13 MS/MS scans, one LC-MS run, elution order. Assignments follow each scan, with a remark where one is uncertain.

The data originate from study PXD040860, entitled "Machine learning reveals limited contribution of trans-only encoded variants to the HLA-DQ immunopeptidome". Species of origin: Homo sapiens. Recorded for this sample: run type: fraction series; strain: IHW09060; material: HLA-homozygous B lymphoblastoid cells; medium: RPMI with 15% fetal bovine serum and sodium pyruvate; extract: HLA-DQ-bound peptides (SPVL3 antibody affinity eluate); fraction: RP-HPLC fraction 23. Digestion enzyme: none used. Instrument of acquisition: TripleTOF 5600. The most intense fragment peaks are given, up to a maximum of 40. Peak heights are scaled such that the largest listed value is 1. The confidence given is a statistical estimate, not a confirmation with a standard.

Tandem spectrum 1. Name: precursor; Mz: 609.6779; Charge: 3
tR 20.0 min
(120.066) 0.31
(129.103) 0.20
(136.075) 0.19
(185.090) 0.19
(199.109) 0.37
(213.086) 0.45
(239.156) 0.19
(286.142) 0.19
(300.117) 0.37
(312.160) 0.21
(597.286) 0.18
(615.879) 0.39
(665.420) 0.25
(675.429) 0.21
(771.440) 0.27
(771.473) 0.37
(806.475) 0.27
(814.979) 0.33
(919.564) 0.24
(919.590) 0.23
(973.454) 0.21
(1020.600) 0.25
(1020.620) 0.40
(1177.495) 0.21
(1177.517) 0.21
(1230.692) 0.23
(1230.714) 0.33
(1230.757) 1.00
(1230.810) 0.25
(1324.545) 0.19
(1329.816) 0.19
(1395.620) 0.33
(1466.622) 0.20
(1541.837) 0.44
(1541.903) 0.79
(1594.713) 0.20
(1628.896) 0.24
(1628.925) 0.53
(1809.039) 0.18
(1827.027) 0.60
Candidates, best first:
1. TPSPDVPLTIMKRKLM [0.99]
Monoisotopic mass: 1826.0158 Da
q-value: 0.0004
Protein match: Legumain (LGMN, Q99538)
Residues: 305-320
Ions assigned: 185.090 internal PS, 199.109 b2, 213.086 internal PD, 286.142 b3, 300.117 internal SPD, 312.160 internal PDV, 597.286 b6, 615.879 y10^2+, 665.420 y11^2+, 675.429 y5, 771.440 y13^2+, 806.475 y6, 814.979 y14^2+, 919.564 y7, 1020.600 y8, 1230.757 y10, 1329.816 y11, 1541.903 y13, 1628.925 y14, 1827.027 precursor

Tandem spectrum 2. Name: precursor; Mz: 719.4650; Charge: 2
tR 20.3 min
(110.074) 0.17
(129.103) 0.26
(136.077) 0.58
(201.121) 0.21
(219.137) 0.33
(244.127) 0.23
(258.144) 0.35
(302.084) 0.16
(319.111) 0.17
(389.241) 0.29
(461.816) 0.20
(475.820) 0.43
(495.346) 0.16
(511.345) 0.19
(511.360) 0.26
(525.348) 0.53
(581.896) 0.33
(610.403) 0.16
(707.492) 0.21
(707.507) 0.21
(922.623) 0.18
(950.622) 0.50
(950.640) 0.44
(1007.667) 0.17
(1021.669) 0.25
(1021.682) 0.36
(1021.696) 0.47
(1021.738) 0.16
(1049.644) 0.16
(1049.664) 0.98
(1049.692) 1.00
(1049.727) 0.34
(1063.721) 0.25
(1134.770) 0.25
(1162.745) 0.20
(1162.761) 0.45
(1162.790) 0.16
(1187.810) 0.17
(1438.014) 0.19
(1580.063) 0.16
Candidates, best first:
1. LPRKVITAAVIGSL [0.90]
Monoisotopic mass: 1436.9079 Da
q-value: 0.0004
Protein match: Low-density lipoprotein receptor-related protein 10 (LRP10, Q7Z4F1)
Residues: 437-450
Ions assigned: 201.121 y2-18, 219.137 y2, 244.127 internal TAA, 258.144 y3-18, 389.241 y4, 475.820 b9^2+, 495.346 b4, 525.348 b10^2+, 581.896 b11^2+, 610.403 b12^2+, 707.492 b6, 922.623 a9, 950.622 b9, 1021.696 a10, 1049.692 b10, 1134.770 a11, 1162.761 b11

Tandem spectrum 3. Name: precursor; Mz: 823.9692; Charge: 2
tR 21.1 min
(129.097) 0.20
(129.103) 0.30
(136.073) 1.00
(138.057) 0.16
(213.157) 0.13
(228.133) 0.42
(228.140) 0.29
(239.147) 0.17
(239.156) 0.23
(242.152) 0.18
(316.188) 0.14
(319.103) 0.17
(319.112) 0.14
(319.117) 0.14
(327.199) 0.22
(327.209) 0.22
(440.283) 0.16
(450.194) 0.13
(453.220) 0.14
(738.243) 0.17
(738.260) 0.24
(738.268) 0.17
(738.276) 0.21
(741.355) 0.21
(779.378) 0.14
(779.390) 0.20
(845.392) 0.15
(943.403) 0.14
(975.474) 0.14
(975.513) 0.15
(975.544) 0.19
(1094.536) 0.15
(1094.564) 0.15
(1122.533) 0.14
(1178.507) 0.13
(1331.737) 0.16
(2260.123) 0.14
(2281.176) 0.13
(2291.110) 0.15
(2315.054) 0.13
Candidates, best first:
1. GAVVIIFKKEMDPVT [0.90]
Monoisotopic mass: 1645.9113 Da
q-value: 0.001
Protein match: CD166 antigen (ALCAM, Q13740)
Residues: 182-196
Ions assigned: 228.133 b3, 316.188 y3, 327.199 b4, 440.283 b5, 1094.564 y9, 1331.737 b12

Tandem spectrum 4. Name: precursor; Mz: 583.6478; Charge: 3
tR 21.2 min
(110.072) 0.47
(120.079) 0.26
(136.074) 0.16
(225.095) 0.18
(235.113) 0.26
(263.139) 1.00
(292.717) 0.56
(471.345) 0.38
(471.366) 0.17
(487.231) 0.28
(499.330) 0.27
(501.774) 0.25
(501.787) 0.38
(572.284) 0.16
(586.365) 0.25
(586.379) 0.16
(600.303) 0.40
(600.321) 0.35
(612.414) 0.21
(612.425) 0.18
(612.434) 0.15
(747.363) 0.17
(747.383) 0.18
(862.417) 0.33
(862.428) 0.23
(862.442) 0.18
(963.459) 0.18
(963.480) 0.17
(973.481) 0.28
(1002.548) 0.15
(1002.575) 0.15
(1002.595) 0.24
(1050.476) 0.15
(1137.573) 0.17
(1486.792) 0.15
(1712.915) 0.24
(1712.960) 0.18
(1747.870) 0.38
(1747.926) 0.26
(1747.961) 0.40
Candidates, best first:
1. RKTLISSTDFLSHPF [0.99]
Monoisotopic mass: 1747.9257 Da
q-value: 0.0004
Protein match: Low-density lipoprotein receptor-related protein 8 (LRP8, Q14114)
Residues: 618-632
Ions assigned: 110.072 immonium H, 120.079 immonium F, 225.095 internal SH, 235.113 y4-18^2+, 263.139 y2, 471.345 a4, 487.231 y4, 499.330 b4, 501.787 b9^2+, 600.321 y5, 612.414 b5, 747.383 y6, 862.417 y7, 963.459 y8, 1002.548 b9, 1050.476 y9, 1486.792 b13

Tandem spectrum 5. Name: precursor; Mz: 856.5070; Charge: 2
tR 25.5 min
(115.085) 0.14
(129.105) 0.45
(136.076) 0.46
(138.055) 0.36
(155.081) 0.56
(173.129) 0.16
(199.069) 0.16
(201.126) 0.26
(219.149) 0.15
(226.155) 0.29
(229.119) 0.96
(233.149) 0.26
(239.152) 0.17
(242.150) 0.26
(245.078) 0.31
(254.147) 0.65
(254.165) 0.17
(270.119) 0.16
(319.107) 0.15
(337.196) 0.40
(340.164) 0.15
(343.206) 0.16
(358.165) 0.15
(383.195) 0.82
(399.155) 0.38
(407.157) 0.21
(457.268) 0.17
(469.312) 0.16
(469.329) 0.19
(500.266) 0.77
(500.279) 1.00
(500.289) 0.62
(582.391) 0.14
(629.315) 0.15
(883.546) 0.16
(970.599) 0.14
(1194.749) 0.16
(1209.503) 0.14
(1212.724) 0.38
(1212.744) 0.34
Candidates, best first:
1. IVKQITSISIEPGVEV [0.90]
Monoisotopic mass: 1710.9768 Da
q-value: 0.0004
Protein match: Small ribosomal subunit protein uS10 (RPS20, P60866)
Residues: 97-112
Ions assigned: 229.119 y2-18, 254.147 internal PGV, 383.195 internal EPGV, 469.312 b4, 500.266 y5, 582.391 b5, 629.315 y6, 883.546 b8, 970.599 b9, 1194.749 b11-18, 1212.724 b11

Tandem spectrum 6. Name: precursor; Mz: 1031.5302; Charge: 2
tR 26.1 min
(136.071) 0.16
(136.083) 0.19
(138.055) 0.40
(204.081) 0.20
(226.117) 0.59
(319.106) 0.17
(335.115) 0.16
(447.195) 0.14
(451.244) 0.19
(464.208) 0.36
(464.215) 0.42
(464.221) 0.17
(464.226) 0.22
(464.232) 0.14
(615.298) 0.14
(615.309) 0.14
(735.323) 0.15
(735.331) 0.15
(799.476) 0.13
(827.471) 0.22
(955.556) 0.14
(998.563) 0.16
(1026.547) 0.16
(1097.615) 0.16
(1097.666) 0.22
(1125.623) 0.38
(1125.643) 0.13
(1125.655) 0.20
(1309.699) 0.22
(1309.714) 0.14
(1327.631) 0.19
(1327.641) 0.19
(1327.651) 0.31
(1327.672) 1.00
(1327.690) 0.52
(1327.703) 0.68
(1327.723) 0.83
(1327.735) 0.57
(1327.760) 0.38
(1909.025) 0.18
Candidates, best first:
1. ERLSELVQAVSDPSSPQYG [0.90]
Monoisotopic mass: 2061.0015 Da
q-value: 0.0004
Protein match: Tripeptidyl-peptidase 1 (TPP1, O14773)
Residues: 59-77
Ions assigned: 447.195 y4-17, 464.215 y4, 615.309 b5, 735.331 y7, 799.476 a7, 827.471 b7, 998.563 a9, 1026.547 b9, 1125.623 b10, 1309.699 b12-18, 1327.690 b12

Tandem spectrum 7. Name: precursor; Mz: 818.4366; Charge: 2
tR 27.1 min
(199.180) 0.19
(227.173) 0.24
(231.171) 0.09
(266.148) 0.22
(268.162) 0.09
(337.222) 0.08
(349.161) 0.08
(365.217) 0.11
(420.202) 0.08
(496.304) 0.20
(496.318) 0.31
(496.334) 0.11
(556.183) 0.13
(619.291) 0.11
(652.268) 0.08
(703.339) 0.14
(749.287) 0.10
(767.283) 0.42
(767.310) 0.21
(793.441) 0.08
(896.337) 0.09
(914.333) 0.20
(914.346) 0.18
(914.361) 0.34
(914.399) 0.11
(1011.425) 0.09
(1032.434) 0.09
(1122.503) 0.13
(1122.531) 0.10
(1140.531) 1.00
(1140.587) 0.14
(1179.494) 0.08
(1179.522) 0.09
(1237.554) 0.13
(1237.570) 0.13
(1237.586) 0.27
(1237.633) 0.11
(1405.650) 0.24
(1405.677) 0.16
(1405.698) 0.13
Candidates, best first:
1. IIFPNHACEDPPAVL [0.90]
Monoisotopic mass: 1634.8127 Da
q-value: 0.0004
Protein match: Low-density lipoprotein receptor-related protein 10 (LRP10, Q7Z4F1)
Residues: 21-35
Ions assigned: 199.180 a2, 227.173 b2, 231.171 y2, 266.148 internal PPA, 268.162 internal PAV, 349.161 internal PNH, 365.217 internal PPAV, 420.202 internal PNHA, 496.318 y5, 619.291 b11^2+, 703.339 b13^2+, 793.441 b7, 1122.503 b10-18, 1140.531 b10, 1237.570 b11, 1405.650 b13

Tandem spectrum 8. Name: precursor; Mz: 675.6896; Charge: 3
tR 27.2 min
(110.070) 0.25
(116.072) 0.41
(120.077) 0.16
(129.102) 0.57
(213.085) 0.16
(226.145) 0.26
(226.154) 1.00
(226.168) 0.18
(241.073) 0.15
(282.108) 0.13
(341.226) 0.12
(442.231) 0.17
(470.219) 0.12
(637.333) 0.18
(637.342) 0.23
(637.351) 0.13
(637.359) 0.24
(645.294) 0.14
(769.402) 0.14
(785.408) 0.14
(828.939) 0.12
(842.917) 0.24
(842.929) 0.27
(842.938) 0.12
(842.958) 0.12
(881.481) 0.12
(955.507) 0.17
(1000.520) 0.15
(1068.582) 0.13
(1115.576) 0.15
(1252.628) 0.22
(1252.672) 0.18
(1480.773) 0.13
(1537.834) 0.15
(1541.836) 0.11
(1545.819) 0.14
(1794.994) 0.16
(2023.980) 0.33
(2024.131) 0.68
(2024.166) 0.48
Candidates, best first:
1. DPSGLSKTIICHVEGFPKP [0.90]
Monoisotopic mass: 2024.0401 Da
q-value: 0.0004
Protein match: CD166 antigen (ALCAM, Q13740)
Residues: 425-443
Ions assigned: 110.070 immonium H, 116.072 y1, 213.085 b2, 226.154 y2-18, 282.108 b3-18, 341.226 y3, 442.231 a5, 470.219 b5, 637.351 y18^3+, 769.402 b15^2+, 842.917 b16^2+, 881.481 b9-18, 955.507 b18^2+, 1115.576 b11, 1252.628 b12, 1480.773 b14, 1537.834 y14-18, 1794.994 y17-18

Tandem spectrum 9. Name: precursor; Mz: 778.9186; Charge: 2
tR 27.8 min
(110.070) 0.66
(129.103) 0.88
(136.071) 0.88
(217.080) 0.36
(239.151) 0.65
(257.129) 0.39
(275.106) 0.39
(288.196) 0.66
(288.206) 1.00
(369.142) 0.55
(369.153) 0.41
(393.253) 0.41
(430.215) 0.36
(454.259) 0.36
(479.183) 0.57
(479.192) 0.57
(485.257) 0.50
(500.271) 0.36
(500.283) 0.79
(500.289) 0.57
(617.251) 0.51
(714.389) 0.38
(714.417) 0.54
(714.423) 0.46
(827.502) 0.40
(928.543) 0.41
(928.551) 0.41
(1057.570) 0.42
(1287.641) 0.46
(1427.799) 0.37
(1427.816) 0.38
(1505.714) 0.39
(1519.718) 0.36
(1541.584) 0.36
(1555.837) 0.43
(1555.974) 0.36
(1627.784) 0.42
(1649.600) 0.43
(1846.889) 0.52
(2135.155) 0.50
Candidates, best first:
1. EQELETITIPDLR [0.99]
Monoisotopic mass: 1555.8094 Da
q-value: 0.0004
Protein match: Phospholipid transfer protein (PLTP, P55058)
Residues: 43-55
Ions assigned: 288.206 y2, 369.142 b3-18, 500.283 y4, 714.389 y12^2+, 714.417 y6, 827.502 y7, 928.543 y8, 1057.570 b9, 1427.799 y12

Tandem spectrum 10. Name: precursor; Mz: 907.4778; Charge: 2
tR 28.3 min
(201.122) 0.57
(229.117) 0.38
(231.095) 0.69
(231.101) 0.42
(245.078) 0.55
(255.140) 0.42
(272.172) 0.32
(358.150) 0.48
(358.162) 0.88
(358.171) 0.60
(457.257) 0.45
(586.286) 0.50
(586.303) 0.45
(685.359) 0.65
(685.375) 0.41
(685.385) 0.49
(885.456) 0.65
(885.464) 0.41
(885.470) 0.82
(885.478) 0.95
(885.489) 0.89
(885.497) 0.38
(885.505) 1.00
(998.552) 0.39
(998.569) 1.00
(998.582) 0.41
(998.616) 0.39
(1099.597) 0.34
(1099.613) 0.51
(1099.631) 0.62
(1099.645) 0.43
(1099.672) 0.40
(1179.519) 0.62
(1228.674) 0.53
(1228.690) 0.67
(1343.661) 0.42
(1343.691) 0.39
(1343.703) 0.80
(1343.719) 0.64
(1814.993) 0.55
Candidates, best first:
1. LEDLDETISIVEANPR [0.99]
Monoisotopic mass: 1812.9105 Da
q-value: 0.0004
Protein match: Syntaxin-6 (STX6, O43752)
Residues: 61-76
Ions assigned: 255.140 y2-17, 272.172 y2, 358.162 b3, 457.257 y4, 586.286 b5, 685.359 y6, 885.478 y8, 998.569 y9, 1099.613 y10, 1343.691 y12

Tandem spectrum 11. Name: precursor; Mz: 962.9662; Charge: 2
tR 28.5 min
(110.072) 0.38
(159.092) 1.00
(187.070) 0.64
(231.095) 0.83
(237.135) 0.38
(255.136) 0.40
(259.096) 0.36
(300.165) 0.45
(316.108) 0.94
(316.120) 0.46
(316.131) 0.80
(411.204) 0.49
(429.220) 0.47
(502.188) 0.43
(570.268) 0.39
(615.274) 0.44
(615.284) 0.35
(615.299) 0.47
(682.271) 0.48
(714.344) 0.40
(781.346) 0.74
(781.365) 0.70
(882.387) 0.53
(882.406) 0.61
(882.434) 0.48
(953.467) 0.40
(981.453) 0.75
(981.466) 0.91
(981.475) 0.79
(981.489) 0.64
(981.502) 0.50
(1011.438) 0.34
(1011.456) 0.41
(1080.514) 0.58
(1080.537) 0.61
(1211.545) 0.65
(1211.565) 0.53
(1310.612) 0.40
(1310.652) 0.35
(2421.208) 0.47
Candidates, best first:
1. GEEWLVTVQDTEAHVPD [0.90]
Monoisotopic mass: 1923.8850 Da
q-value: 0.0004
Protein match: Major vault protein (MVP, Q14764)
Residues: 246-262
Ions assigned: 110.072 immonium H, 159.092 immonium W, 187.070 b2, 231.095 y2, 316.108 b3, 502.188 b4, 615.274 b5, 714.344 b6, 1011.438 y9, 1211.545 y11, 1310.612 y12

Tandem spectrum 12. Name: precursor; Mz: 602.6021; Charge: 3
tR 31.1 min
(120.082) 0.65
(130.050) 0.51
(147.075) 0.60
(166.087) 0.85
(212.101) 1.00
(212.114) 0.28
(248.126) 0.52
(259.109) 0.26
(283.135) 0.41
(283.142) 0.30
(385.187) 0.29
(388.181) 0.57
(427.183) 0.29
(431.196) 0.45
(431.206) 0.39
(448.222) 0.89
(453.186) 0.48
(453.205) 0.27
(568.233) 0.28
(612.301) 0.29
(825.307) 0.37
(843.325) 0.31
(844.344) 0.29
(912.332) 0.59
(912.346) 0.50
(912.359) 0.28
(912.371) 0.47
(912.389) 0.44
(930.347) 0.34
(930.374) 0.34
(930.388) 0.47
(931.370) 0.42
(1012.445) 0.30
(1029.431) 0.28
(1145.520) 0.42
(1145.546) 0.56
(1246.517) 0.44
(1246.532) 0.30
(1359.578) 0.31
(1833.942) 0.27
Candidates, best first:
1. APPEEDCTSVTDLPNAF [0.90]
Monoisotopic mass: 1804.7825 Da
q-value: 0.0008
Protein match: CD44 antigen (CD44, P16070)
Residues: 123-139
Ions assigned: 120.082 immonium F, 166.087 y1, 283.142 internal PNA, 431.196 y4-17, 448.222 y4, 453.205 internal PPEE, 568.233 internal PPEED, 825.307 b8-18, 843.325 b8, 912.346 b9-18, 930.347 b9, 1029.431 b10

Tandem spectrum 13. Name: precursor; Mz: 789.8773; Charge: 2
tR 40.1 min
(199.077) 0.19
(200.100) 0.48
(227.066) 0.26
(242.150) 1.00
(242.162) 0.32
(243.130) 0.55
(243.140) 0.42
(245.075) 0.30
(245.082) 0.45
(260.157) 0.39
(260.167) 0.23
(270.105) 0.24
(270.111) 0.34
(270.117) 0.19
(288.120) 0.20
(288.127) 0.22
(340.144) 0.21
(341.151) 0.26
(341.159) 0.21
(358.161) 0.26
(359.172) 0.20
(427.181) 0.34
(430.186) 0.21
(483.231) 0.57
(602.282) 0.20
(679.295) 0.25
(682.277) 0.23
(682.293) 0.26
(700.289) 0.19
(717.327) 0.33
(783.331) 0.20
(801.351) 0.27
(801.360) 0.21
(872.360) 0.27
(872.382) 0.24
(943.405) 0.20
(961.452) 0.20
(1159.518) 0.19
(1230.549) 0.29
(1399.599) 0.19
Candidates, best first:
1. EGSLSDTEADAVSGQL [0.60]
2. anything else [0.40]
Ions assigned: 242.150 y2-18, 243.130 y2-17, 260.157 y2, 801.351 b8-18, 872.360 b9-18, 872.382 y9-17